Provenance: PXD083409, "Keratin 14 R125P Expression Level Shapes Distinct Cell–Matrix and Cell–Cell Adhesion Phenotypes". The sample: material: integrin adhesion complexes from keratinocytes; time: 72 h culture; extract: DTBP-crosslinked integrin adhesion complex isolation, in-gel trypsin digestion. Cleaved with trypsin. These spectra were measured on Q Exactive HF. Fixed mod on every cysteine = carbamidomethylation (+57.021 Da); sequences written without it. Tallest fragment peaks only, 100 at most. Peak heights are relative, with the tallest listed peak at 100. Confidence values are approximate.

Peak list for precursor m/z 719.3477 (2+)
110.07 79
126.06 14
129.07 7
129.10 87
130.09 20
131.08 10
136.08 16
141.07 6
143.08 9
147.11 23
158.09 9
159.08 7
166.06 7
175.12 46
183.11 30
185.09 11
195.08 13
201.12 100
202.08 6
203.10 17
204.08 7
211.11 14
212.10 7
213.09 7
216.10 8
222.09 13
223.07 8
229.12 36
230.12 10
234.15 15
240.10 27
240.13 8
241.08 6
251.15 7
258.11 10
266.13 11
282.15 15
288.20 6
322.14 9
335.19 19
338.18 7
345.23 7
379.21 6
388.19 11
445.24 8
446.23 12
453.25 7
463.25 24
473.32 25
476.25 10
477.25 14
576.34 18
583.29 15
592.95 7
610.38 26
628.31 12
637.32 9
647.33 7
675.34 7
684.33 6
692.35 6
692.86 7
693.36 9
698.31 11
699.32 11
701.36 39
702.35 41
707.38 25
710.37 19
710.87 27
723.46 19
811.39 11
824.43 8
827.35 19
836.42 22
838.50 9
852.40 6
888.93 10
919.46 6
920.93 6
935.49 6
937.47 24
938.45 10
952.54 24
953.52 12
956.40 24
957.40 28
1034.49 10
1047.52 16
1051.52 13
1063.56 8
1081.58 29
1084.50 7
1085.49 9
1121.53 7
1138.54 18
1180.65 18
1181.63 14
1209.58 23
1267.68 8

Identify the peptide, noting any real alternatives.
EVASNTEMIQTSK (near certain, 99%)

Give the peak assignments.
201.12 a2+; 129.10 y1-H2O+; 229.12 b2+; 707.38 y6+; 937.47 y8+; 463.25 y4+; 1209.58 y11+; 147.11 y1+; 836.42 y7+; 130.09 y1-NH3+; 335.19 y3+; 1138.54 y10+; 576.34 y5+; 234.15 y2+; 282.15 b3-H2O+; 211.11 b2-H2O+; 1051.52 y9+; 446.23 y4-NH3+; 1034.49 y9-NH3+; 1085.49 b10-H2O+; 445.24 y4-H2O+; 1121.53 y10-NH3+; 919.46 y8-H2O+

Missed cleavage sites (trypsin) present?
Zero missed sites.

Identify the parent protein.
Keratin, type I cytoskeletal 15 (KRT15, P19012), residues 307 to 319.

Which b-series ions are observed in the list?
b2.